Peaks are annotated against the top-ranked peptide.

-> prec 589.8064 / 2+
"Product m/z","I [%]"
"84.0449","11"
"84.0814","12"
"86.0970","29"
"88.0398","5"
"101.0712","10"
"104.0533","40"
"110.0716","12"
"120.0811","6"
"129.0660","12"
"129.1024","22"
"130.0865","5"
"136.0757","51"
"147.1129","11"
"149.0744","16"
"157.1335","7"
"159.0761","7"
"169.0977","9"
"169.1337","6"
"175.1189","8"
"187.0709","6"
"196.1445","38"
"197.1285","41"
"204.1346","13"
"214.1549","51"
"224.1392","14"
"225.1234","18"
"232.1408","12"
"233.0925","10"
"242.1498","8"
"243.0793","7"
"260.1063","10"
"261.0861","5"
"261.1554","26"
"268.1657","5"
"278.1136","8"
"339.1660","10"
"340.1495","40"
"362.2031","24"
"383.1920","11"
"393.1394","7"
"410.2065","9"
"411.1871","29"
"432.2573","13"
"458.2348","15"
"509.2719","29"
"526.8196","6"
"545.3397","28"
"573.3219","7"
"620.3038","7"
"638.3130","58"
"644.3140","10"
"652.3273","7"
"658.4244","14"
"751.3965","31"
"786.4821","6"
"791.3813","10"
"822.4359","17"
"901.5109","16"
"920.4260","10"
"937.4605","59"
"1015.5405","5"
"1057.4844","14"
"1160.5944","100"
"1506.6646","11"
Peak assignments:
y1: 147.1129
y2: 204.1346
y3: 261.1554
y4: 362.2031
y5: 509.2719
y6: 638.3130
y7: 751.3965
y8: 822.4359
y9: 937.4605
b2: 242.1498
y1-H2O: 129.1024
y1-NH3: 130.0865
y6-H2O: 620.3038
b2-H2O: 224.1392
b2-NH3: 225.1234
b3-H2O: 339.1660
b3-NH3: 340.1495
b4-H2O: 410.2065
b4-NH3: 411.1871
b6-H2O: 652.3273
a1: 101.0712
a2: 214.1549
int(TG): 159.0761
int(DA): 187.0709
E-H2O immonium: 84.0449
K-NH3 immonium: 84.0814
L/I immonium: 86.0970
D immonium: 88.0398
F immonium: 120.0811
Likeliest peptide: QIDAIEFTGGK, probability 99%
Mods: none | Monoisotopic mass: 1177.5979 Da | Share of listed intensity explained: 50% | Bonds covered: 9 of 10 | From protein: Uncharacterized protein (NEMVEDRAFT_v1g247592, A7SV43) | Location: 1202-1212

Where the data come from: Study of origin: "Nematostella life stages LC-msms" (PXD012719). The sample under study is from Nematostella vectensis. enzyme=trypsin. These spectra were measured on Q Exactive. Note that fragments of known charge are reported as if singly charged.